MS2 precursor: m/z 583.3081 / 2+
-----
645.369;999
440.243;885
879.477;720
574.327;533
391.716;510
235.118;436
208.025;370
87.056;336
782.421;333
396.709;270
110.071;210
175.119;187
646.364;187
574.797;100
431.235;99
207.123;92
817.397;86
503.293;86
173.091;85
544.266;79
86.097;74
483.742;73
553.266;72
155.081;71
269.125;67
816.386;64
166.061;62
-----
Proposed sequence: ATNPHAAAGSLR (prob. 99%)
Modifications: none
Error: +1.4 ppm
Share of listed intensity explained: 82%
Bonds covered: 7 of 11
Taxon: Amycolatopsis mediterranei
Order taken from the database: A1-T2, A8-L11
Fragment annotation: y_1 175.119; y_5 503.293; y_6 574.327; y_7 645.369; y_8 782.421; y_8^2+ 391.716; y_9 879.477; y_9^2+ 440.243; b_2 173.091; y_9-18^2+ 431.235; b_2-18 155.081; b_3-18 269.125; precursor-17^2+ 574.797; int(PH-28) 207.123; int(PH) 235.118; imm. L/I 86.097; imm. N 87.056; imm. H 110.071

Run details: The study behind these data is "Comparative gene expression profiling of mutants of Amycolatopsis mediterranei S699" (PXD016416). Organism(s): Amycolatopsis mediterranei S699. Sample conditions: material: cells. Digestion protease: trypsin. Source instrument: Q Exactive.